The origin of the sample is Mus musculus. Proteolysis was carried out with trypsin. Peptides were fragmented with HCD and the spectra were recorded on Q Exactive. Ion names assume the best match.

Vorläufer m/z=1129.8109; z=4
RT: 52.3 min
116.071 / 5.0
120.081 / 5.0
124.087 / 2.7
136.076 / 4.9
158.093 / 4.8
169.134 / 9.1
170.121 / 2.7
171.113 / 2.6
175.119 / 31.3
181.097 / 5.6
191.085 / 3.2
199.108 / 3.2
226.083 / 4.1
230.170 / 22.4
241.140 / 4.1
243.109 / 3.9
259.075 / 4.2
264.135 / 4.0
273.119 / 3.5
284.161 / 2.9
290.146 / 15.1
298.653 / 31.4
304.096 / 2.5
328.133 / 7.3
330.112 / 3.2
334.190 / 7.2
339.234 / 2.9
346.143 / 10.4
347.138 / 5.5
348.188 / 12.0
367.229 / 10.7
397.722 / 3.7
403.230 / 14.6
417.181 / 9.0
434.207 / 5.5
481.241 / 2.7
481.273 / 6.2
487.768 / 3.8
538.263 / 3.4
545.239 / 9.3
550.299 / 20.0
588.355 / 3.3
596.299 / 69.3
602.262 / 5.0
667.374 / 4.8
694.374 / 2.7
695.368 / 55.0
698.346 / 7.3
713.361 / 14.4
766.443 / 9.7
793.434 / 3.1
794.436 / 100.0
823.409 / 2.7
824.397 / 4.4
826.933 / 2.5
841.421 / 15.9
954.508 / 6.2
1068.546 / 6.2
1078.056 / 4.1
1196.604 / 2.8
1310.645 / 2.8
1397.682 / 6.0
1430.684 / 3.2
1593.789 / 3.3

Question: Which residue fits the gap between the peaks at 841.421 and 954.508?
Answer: The peaks are 113.087 apart, matching leucine or isoleucine (L/I) with residue mass 113.084.

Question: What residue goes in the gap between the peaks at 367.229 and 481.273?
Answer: Gap: 114.044 | Match: asparagine (N) | Residue mass: 114.043

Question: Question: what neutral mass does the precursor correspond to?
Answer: 4515.214 Da. Working: subtract the proton mass 1.00728 from the m/z, then multiply by 4.

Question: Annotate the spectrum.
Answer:
794.436 b5
596.299 b3
695.368 b4
298.653 b3²⁺
175.119 y1
230.170 whole tag
550.299 y4
841.421 y6
290.146 y2
403.230 y3
713.361 y5
348.188 b4²⁺
367.229 b1
346.143 internal PTM(ox)
766.443 a5
545.239 internal PTM(ox)AQ
417.181 internal PTM(ox)A
698.346 b11²⁺
328.133 internal PTM(ox)-H2O
1068.546 y8
481.273 b2
954.508 y7
1397.682 y11
181.097 internal PT-H2O
347.138 internal M(ox)AQ
120.081 imm. F
602.262 internal PTM(ox)AQG
136.076 imm. Y
667.374 a4
158.093 y1-NH3
824.397 y6-NH3
241.140 b2²⁺
243.109 internal NQ
487.768 b7-H2O²⁺
397.722 b5²⁺
273.119 y2-NH3
1593.789 y13
199.108 internal PT
284.161 internal PVS
339.234 a1
1196.604 y9
1310.645 y10
823.409 y6-H2O
171.113 internal PT-CO

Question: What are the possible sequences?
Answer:
1) (tmt)-HNDVVPTM(ox)AQGVLEYK(tmt)DTYGDDPVSNQNIQYFLDR (prob. 0.99)